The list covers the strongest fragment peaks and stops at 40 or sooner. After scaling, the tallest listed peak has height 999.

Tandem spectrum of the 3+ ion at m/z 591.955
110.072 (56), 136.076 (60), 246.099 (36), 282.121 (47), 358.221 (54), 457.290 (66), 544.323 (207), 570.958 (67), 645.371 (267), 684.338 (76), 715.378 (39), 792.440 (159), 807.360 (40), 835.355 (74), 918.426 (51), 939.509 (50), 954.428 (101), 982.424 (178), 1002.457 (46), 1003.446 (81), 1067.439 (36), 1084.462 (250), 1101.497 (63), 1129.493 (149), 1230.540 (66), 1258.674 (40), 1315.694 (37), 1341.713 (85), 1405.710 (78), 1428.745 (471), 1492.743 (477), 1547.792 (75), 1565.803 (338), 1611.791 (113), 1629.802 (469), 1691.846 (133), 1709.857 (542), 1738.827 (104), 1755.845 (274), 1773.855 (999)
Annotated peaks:
y3 +SRP-(amid): 358.221
y4 +V: 457.290
y5 +S: 544.323
y6 +T: 645.371
y7 +F: 792.440
y8 +F: 939.509
y10 +RY: 1258.674
y11 +M(ox): 1405.710
y12 +S: 1492.743
y13 +H: 1629.802
b3 +GSH: 282.121
b7: 835.355
b8 +F: 982.424
b9 +F: 1129.493
b10 +T: 1230.540
y11-CH4SO: 1341.713
y12-CH4SO: 1428.745
y13-CH4SO: 1565.803
y13-H2O: 1611.791
b8-CH4SO: 918.426
a7: 807.360
a8: 954.428
a9: 1101.497
p: 1773.855
imm H: 110.072
imm Y: 136.076
Best candidate: GSHSM(ox)RYFFTSVSRP-(amid)
Certainty: 0.99
Could also be: none
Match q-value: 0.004; Protein: HLA class I histocompatibility antigen, A alpha chain (HLA-A, P04439); Location: 25-39; Protein's organism: Homo sapiens; Observed mass: 1772.843 Da

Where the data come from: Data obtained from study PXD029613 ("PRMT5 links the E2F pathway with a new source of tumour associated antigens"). Sample from Homo sapiens. HLA class I complexes immunoprecipitated with W6/32 antibody, eluted with acetic acid, peptides separated on ProSwift RP-1S into two pooled fractions (even/odd), label-free, Orbitrap Fusion Lumos. Conditions of this sample: strain: HCT116; material: colon cancer cells. No protease was used to prepare these peptides. The mass spectrometer used for acquisition was Orbitrap Fusion Lumos.